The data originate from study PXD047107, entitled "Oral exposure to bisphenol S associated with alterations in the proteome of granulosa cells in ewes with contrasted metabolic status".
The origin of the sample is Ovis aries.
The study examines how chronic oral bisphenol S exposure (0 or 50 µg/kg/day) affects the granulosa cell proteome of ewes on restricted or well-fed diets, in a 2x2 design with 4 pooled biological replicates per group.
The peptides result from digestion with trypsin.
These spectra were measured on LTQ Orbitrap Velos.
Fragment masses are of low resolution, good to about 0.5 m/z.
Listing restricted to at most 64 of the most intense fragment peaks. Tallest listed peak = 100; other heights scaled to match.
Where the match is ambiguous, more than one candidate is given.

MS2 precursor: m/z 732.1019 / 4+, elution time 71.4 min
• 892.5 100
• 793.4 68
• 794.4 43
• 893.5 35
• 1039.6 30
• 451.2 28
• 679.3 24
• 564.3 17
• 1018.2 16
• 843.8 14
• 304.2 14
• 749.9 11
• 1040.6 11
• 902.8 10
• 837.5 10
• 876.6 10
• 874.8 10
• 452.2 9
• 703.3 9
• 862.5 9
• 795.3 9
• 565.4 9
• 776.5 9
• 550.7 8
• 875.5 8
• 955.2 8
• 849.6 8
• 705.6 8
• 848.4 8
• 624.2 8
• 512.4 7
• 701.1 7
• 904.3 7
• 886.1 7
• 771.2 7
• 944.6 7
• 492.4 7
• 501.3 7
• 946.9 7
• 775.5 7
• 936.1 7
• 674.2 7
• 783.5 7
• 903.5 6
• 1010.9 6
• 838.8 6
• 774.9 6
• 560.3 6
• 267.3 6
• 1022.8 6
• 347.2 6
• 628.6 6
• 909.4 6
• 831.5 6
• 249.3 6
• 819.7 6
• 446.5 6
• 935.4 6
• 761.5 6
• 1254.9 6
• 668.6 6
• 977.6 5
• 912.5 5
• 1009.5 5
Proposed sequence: QVHPDTGISSKAM(ox)GIM(ox)NSFVNDIFER, probability 90%
Modified residues: oxidation on M13 and oxidation on M16 | Calculated monoisotopic mass: 2924.3797 Da | Precursor mass error: -0.4 ppm | Matched intensity: 56% | Residues whose order the peaks leave open: Q1-I8, S9-F19, E25-R26
Matched peaks: y2 304.2 | b3-H2O 347.2 | y3 451.2 | y3 M+1 452.2 | b5-NH3 560.3 | y4 564.3 | y5 679.3 | y6-NH3 776.5 | y6 793.4 | y6 M+1 794.4 | b8-NH3 831.5 | b16(2+) or y14-H2O(2+) 843.8 | b8 848.4 | b24(3+) 874.8 | y7-NH3 875.5 | y7 892.5 | y7 M+1 893.5 | y8 or y18(2+) 1039.6